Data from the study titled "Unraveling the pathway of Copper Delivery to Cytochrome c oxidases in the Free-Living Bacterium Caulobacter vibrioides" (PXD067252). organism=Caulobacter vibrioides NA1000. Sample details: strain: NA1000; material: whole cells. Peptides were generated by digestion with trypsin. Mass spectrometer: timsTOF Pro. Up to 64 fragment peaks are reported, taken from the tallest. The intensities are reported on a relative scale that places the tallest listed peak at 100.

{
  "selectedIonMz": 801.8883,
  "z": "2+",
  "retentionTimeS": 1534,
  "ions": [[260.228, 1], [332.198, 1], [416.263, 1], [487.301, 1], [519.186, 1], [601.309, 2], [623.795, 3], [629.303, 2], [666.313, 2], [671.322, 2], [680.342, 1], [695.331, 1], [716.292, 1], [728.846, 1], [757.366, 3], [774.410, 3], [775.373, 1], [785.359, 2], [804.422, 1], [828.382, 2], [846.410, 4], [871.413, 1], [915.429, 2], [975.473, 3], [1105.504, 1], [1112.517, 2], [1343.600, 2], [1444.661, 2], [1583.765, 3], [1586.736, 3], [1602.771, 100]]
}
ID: GLTYGHQASPETWR
Certainty: very likely
Modified residues: none | Chemical formula: C71H103N21O22 | Calculated monoisotopic mass: 1601.7587 Da | Mass error: +2.1 ppm | Matched intensity: 76% | Cleavages seen: 5 of 13 | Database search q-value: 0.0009 | Residues whose order the peaks leave open: G1-T3, Y4-H6, P10-R14
Interpreted peaks:
601.31,a6+
629.30,b6+
666.31,y11++
671.32,y5-NH3+
757.37,b7+
775.37,y6+
846.41,y7+
915.43,b9+
1602.77,precursor+